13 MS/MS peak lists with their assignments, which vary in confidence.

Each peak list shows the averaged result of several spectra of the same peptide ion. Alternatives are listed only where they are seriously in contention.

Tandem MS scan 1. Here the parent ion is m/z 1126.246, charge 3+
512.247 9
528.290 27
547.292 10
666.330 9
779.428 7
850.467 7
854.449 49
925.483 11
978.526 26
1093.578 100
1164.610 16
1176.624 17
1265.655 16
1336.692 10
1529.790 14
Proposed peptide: LPEPATGIAQPTPQQPATGNAATAPAAPTQPAANR
Chance of being right: 0.90
Mods: none
Order not fixed by the main ion series: L1-I8, P11-T12, P13-Q15, P16-A21, P25-A26, P28-Q30, P31-R35
Assignments: 528.290: y5+; 854.449: y8+; 925.483: y9+; 1093.578: y11+; 547.292: y11++; 1164.610: y12+; 1265.655: y13+; 1336.692: y14+; 779.428: b8+; 850.467: b9+; 978.526: b10+; 1176.624: b12+; 1529.790: b15+; 512.247: internal PATGNA

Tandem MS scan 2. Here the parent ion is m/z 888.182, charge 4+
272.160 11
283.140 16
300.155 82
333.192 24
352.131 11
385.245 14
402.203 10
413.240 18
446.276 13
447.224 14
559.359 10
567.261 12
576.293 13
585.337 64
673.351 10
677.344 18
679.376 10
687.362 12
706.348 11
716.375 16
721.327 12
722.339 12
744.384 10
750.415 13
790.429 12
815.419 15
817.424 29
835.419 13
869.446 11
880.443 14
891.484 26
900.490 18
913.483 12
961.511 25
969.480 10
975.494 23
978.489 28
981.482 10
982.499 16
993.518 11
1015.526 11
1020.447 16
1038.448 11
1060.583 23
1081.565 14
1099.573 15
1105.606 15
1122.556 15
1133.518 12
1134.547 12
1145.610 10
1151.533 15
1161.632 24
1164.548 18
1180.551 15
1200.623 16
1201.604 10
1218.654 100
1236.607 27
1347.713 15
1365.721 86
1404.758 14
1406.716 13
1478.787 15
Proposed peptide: M(ox)GFIEDVETIMAQIPEGHQTALFSATMPEAIR
Chance of being right: 0.90
Mods: oxidation on M1
Order not fixed by the main ion series: M1-F3, I4-T9, M11-I14, P15-L22, S24-A25, P28-R32
Assignments: 585.337: y5+; 716.375: y6+; 817.424: y7+; 975.494: y9+; 1122.556: y10+; 978.489: y18++; 352.131: b3+; 1038.448: b9+; 1151.533: b10+; 969.480: y18-H2O++; 1020.447: b9-H2O+; 1133.518: b10-H2O+; 447.224: internal GFIE

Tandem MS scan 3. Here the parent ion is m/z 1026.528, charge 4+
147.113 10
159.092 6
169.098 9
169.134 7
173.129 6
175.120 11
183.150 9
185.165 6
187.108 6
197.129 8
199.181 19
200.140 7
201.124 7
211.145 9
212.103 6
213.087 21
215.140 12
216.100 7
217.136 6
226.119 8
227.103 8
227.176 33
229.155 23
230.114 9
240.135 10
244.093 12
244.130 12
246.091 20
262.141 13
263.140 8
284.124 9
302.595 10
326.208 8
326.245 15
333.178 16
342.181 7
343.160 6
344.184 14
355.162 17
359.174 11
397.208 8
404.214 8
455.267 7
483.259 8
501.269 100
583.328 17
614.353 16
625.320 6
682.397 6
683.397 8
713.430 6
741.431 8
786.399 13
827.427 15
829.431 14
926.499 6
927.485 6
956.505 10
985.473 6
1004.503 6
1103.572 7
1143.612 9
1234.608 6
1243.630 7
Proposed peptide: LLVMGGGIIGLEM(ox)GTVYHALGSQIDVVEMFDQVIPAADK
Chance of being right: 0.60
Alternative assignments: LLVMGGGIIGLEMGTVYHALGSQIDVVEM(ox)FDQVIPAADK 0.20; LLVM(ox)GGGIIGLEMGTVYHALGSQIDVVEMFDQVIPAADK 0.05
These differ only in where the modification sits.
Assignments for the leading candidate: 147.113: y1+; 262.141: y2+; 333.178: y3+; 404.214: y4+; 501.269: y5+; 614.353: y6+; 713.430: y7+; 956.505: y9+; 1103.572: y10+; 1234.608: y11+; 227.176: b2+; 326.245: b3+; 741.431: b8+; 244.130: y2-H2O+; 483.259: y5-H2O+; 199.181: a2+; 240.135: internal PAA; 246.091: internal MGG; 343.160: internal DQV; 355.162: internal PAAD

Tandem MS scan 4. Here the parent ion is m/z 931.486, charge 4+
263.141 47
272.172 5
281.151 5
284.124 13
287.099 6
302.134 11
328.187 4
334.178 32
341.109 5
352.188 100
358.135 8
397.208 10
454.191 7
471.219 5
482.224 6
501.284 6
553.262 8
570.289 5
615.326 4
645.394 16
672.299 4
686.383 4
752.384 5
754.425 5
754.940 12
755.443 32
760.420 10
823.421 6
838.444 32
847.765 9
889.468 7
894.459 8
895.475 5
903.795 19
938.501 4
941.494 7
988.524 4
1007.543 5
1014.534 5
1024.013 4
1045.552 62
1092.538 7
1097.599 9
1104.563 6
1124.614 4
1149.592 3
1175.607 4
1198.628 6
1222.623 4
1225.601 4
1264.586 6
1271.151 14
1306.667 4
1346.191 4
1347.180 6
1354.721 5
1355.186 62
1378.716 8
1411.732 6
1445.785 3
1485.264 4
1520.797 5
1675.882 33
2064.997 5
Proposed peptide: LVDNGAIAFIPAPFLHAVRDELVC(cam)SQEN(deam)GTVQIK
Chance of being right: 0.99
Mods: carbamidomethylation on C24 and deamidation on N28
Order not fixed by the main ion series: L1-D3, N4-A6, F14-L15, A17-V23, S25-Q26, G29-K34
Assignments: 645.394: y6+; 760.420: y7+; 889.468: y8+; 1104.563: y10+; 1264.586: y11+; 1024.013: y18++; 1092.538: y19++; 1222.623: y21++; 1271.151: y22++; 847.765: y22+++; 1306.667: y23++; 1355.186: y24++; 903.795: y24+++; 1411.732: y25++; 941.494: y25+++; 1485.264: y26++; 1520.797: y27++; 328.187: b3+; 570.289: b6+; 754.425: b8+; 1346.191: y24-H2O++; 482.224: b5-NH3+; 553.262: b6-NH3+; 287.099: internal DNG; 358.135: internal DNGA

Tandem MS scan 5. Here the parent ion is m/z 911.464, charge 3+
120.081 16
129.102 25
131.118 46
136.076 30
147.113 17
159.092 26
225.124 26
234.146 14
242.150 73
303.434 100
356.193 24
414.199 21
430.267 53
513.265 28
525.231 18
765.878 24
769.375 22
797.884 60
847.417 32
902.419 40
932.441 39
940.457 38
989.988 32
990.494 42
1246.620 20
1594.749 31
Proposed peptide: LQNADLVVWVGPEMEAFM(ox)QKPVSK
Chance of being right: 0.55
Alternative assignments: LQNADLVVWVGPEM(ox)EAFMQKPVSK 0.35
These differ only in where the modification sits.
Assignments for the leading candidate: 147.113: y1+; 234.146: y2+; 430.267: y4+; 769.375: y13++; 1594.749: y14+; 797.884: y14++; 847.417: y15++; 940.457: y16++; 989.988: y17++; 242.150: b2+; 356.193: b3+; 129.102: y1-H2O+; 765.878: y14-CH4SO++; 225.124: b2-NH3+; 525.231: b5-NH3+; 414.199: internal NADL; 120.081: immonium F; 159.092: immonium W; 990.494: y17++ isotope

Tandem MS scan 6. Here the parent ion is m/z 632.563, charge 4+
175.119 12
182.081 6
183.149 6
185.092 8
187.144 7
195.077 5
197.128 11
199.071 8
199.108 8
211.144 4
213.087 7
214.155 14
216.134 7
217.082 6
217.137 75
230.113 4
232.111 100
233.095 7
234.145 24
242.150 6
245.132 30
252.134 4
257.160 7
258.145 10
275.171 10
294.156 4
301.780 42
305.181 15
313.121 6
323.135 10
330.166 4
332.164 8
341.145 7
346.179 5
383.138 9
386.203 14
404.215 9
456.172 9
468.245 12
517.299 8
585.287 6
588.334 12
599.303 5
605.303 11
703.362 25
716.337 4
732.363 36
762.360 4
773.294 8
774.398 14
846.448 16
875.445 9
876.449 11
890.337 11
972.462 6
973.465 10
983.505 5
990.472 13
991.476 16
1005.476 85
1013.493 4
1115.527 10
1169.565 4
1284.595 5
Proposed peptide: LMTPAHGHVWLDGEHIQHYASK
Chance of being right: 0.90
Mods: none
Order not fixed by the main ion series: L1-M2, P4-L11, G13-E14, I16-Q17, S21-K22
Assignments: 234.145: y2+; 305.181: y3+; 468.245: y4+; 605.303: y5+; 846.448: y7+; 983.505: y8+; 1169.565: y10+; 585.287: y10++; 1284.595: y11+; 245.132: b2+; 346.179: b3+; 216.134: y2-H2O+; 716.337: y6-NH3+; 217.137: a2+; 294.156: internal GHV; 599.303: internal PAHGHV

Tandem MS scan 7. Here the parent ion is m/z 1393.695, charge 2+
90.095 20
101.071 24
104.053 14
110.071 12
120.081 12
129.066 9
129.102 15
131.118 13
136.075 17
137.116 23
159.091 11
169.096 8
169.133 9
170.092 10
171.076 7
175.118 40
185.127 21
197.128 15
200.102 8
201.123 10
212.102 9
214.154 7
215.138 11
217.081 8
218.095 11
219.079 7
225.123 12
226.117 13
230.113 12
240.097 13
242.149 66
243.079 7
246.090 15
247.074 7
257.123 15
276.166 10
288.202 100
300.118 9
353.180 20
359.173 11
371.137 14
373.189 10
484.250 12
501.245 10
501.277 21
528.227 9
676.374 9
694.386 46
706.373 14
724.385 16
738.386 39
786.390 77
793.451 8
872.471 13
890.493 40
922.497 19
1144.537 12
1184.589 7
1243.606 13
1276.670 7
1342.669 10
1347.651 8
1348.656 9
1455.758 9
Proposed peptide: LQMQQLQQN(deam)NIVYFDLDKYDIR
Chance of being right: 0.50
Alternative assignments: LQMQQLQQNN(deam)IVYFDLDKYDIR 0.40
These differ only in where the modification sits.
Assignments for the leading candidate: 175.118: y1+; 288.202: y2+; 694.386: y5+; 922.497: y7+; 1184.589: y9+; 1347.651: y10+; 242.149: b2+; 373.189: b3+; 501.245: b4+; 676.374: y5-H2O+; 225.123: b2-NH3+; 724.385: b6-H2O+; 214.154: a2+; 101.071: immonium Q; 104.053: immonium M; 120.081: immonium F; 136.075: immonium Y; 1348.656: y10+ isotope

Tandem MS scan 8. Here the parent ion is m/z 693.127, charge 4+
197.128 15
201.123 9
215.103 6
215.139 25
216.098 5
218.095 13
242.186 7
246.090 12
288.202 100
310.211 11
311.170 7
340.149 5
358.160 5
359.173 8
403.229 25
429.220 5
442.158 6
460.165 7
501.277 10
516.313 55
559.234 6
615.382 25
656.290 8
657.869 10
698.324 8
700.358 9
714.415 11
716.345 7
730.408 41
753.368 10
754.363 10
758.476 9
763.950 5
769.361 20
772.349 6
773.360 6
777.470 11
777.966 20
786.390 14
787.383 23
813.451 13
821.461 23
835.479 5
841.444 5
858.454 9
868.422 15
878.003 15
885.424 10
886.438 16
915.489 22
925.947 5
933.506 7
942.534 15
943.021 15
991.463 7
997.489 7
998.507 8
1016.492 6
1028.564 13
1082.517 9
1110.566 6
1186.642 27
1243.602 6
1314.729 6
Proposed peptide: LTLN(deam)GDTAVELDVLKGTLGQDVIDIR
Chance of being right: 0.99
Mods: deamidation on N4
Order not fixed by the main ion series: L1-T2, L3-T7, V9-E10, G16-T17, G19-Q20, I25-R26
Assignments: 288.202: y2+; 403.229: y3+; 516.313: y4+; 615.382: y5+; 730.408: y6+; 915.489: y8+; 1028.564: y9+; 1186.642: y11+; 1314.729: y12+; 657.869: y12++; 714.415: y13++; 763.950: y14++; 821.461: y15++; 878.003: y16++; 215.139: b2+; 716.345: b7+; 787.383: b8+; 1243.602: b12+; 841.444: y7-NH3+; 197.128: b2-H2O+; 310.211: b3-H2O+; 997.489: b10-H2O+; 1110.566: b11-H2O+; 215.103: internal DV; 242.186: internal LK; 340.149: internal ELD-H2O; 358.160: internal ELD; 998.507: b10-H2O+ isotope

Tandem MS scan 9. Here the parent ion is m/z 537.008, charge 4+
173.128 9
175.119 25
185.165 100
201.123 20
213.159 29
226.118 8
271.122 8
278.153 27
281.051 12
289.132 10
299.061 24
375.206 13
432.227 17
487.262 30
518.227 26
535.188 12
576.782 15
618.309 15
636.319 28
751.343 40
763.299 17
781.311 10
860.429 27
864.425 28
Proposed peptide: LVEGDHNIDC(cam)KIDGFGPMK
Chance of being right: 0.90
Mods: carbamidomethylation on C10
Order not fixed by the main ion series: L1-V2, E3-D9, C10-K11, G14-F15, M18-K19
Assignments: 278.153: y2+; 375.206: y3+; 432.227: y4+; 636.319: y6+; 751.343: y7+; 864.425: y8+; 576.782: y10++; 213.159: b2+; 860.429: b8-H2O+; 185.165: a2+; 289.132: internal C(cam)K

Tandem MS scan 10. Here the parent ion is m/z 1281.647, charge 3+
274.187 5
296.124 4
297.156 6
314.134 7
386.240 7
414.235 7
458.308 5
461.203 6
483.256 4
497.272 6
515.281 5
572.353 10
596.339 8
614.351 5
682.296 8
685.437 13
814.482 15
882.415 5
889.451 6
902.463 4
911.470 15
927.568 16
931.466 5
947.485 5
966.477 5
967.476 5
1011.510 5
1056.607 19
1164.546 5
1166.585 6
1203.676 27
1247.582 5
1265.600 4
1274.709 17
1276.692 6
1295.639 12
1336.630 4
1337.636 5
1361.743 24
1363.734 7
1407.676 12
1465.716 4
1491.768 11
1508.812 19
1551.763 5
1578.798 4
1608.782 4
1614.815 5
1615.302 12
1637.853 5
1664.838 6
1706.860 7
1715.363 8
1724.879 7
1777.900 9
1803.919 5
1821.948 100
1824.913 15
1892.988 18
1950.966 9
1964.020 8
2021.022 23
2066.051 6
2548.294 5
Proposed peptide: LSNVTVGAGMVHEPVSQ(deam)ATAAPSEFSAFELELNALVR
Chance of being right: 0.99
Mods: deamidation on Q17
Order not fixed by the main ion series: L1-V4, G7-H12, P14-V15, Q17-T19, A34-L35, V36-R37
Assignments: 274.187: y2+; 458.308: y4+; 572.353: y5+; 685.437: y6+; 814.482: y7+; 927.568: y8+; 1056.607: y9+; 1203.676: y10+; 1274.709: y11+; 1361.743: y12+; 1508.812: y13+; 1637.853: y14+; 1724.879: y15+; 1821.948: y16+; 911.470: y16++; 1892.988: y17+; 1964.020: y18+; 2548.294: y24+; 1615.302: y31++; 1664.838: y32++; 1715.363: y33++; 414.235: b4+; 515.281: b5+; 614.351: b6+; 1166.585: b12+; 1295.639: b13+; 1491.768: b15+; 1578.798: b16+; 1950.966: b20+; 1011.510: b21++; 1706.860: y15-H2O+; 1803.919: y16-H2O+; 902.463: y16-H2O++; 297.156: b3-H2O+; 497.272: b5-H2O+; 596.339: b6-H2O+; 931.466: b19-H2O++; 967.476: b20-NH3++; 386.240: a4+; 296.124: internal PSE-H2O; 314.134: internal PSE; 461.203: internal PSEF

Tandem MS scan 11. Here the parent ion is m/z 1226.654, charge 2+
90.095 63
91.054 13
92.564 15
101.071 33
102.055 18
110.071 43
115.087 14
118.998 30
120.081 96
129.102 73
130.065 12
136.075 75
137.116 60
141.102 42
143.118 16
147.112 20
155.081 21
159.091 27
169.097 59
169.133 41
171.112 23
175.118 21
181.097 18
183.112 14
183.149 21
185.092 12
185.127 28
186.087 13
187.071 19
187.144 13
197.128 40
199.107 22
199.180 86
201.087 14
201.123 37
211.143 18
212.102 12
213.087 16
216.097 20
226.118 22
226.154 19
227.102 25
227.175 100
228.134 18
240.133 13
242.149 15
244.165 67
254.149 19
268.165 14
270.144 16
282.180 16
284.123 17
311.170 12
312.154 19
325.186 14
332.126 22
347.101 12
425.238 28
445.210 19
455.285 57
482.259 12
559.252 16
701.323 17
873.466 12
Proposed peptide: LLIDICGGEAGPVIDITNEATLPK
Chance of being right: 0.60
Assignments: 147.112: y1+; 244.165: y2+; 873.466: y8+; 227.175: b2+; 455.285: b4+; 129.102: y1-H2O+; 226.154: y2-H2O+; 199.180: a2+; 102.055: immonium E

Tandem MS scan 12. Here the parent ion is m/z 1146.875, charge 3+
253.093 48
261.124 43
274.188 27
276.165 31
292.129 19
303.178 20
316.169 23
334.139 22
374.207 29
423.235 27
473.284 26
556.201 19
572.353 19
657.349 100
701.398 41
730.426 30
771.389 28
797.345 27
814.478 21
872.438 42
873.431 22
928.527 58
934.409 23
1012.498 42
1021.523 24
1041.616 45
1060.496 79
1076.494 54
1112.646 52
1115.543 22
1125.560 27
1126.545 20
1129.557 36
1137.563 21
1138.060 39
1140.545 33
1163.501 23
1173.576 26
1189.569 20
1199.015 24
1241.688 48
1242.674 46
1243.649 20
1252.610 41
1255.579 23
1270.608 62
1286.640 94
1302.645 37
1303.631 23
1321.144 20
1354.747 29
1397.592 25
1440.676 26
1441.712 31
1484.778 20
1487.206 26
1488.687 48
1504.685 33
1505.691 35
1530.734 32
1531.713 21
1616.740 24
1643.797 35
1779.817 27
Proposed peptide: MLAM(ox)VLHGMQGTPYIYQGEEIGMTNPHFTR
Chance of being right: 0.40
Alternative assignments: MLAMVLHGM(ox)QGTPYIYQGEEIGMTNPHFTR 0.40; M(ox)LAMVLHGMQGTPYIYQGEEIGMTNPHFTR 0.05
These differ only in where the modification sits.
Assignments for the leading candidate: 276.165: y2+; 423.235: y3+; 657.349: y5+; 771.389: y6+; 872.438: y7+; 1060.496: y9+; 1173.576: y10+; 1302.645: y11+; 1488.687: y13+; 1616.740: y14+; 1779.817: y15+; 316.169: b3+; 374.207: internal PYI; 873.431: y7+ isotope; 1303.631: y11+ isotope

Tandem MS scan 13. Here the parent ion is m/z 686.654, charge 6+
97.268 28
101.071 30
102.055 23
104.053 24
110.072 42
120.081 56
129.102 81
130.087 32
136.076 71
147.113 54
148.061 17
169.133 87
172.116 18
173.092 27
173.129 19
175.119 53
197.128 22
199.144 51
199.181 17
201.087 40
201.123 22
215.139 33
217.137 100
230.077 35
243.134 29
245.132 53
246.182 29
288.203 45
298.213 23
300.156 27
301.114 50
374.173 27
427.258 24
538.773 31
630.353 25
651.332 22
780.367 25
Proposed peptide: LMEIAQQQHAQQQTAGADASANNAKDDDVVDAEFEEVK
Chance of being right: 0.60
Assignments: 147.113: y1+; 246.182: y2+; 651.332: y5+; 780.367: y6+; 245.132: b2+; 374.173: b3+; 129.102: y1-H2O+; 130.087: y1-NH3+; 217.137: a2+; 101.071: immonium Q; 102.055: immonium E; 104.053: immonium M; 110.072: immonium H; 120.081: immonium F

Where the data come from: The origin of the sample is Escherichia coli. Fragmentation method: HCD.